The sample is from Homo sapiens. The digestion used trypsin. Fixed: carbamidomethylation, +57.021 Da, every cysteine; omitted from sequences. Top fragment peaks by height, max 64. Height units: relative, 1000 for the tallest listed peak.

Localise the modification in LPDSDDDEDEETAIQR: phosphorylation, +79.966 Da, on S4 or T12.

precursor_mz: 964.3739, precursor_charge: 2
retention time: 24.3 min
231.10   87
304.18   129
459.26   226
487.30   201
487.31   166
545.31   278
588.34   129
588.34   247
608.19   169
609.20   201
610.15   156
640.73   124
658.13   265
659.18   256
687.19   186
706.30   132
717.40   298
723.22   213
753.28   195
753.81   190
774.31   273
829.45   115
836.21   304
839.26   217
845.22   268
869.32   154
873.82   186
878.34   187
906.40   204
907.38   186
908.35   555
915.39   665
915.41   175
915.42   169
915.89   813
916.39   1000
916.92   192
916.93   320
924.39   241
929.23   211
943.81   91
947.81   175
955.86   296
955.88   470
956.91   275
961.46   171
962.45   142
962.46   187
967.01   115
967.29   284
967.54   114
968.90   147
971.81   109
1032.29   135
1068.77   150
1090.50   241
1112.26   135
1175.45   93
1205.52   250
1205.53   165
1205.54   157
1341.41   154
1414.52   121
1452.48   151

The fragment evidence, y5 at 588.34, y6 at 717.40 and b8 at 967.29, agrees with S4 but not with T12. Answer: S4 (LPDS[Phospho]DDDEDEETAIQR).

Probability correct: 0.99
Matched peaks: {"916.39": "prec-H3PO4²⁺ 13C2", "915.89": "prec-H3PO4²⁺ 13C", "915.39": "prec-H3PO4²⁺", "717.40": "y6", "955.86": "prec-NH3²⁺", "967.29": "b8", "588.34": "y5", "1090.50": "y9", "723.22": "b6", "487.30": "y4", "962.46": "y8 13C", "961.46": "y8", "608.19": "b5", "1205.53": "y10", "869.32": "b8-H3PO4", "1414.52": "b13-H3PO4"}